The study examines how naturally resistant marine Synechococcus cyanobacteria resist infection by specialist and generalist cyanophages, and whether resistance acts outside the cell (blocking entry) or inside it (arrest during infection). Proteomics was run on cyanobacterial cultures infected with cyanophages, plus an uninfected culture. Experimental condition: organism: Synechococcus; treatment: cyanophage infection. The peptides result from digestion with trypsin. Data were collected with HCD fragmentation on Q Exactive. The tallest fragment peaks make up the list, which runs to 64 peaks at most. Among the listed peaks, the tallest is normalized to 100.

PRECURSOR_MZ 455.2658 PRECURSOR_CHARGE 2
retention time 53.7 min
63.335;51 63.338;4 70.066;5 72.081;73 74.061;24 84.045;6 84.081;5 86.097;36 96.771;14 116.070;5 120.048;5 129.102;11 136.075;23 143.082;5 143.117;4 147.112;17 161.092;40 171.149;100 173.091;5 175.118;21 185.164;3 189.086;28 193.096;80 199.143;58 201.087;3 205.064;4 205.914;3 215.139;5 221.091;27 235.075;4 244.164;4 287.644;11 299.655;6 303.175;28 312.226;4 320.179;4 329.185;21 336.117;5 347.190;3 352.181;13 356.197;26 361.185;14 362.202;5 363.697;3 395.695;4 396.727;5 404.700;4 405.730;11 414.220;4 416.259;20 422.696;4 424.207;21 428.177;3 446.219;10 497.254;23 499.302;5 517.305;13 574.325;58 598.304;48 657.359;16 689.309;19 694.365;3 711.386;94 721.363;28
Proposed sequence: VVLTGQHR, 0.95
Modifications: none | Matched intensity: 45% | Residues the ladder does not order: G5-H7
Labelled peaks: 72.081: imm. V | 74.061: imm. T | 84.045: imm. Q-17 | 86.097: imm. L/I | 171.149: a2 | 175.118: y1 | 199.143: b2 | 215.139: int(LT) | 299.655: y5^2 | 312.226: b3 | 347.190: y6-18^2 | 356.197: y6^2 | 396.727: y7-18^2 | 405.730: y7^2 | 497.254: y4 | 598.304: y5 | 694.365: y6-17 | 711.386: y6
Apparently also in the isolation window: TSM[+15.9949]GTLGAR [z=2] - 189.086: b2 | 303.175: y3 | 416.259: y4 | 517.305: y5 | 574.325: y6 | 721.363: y7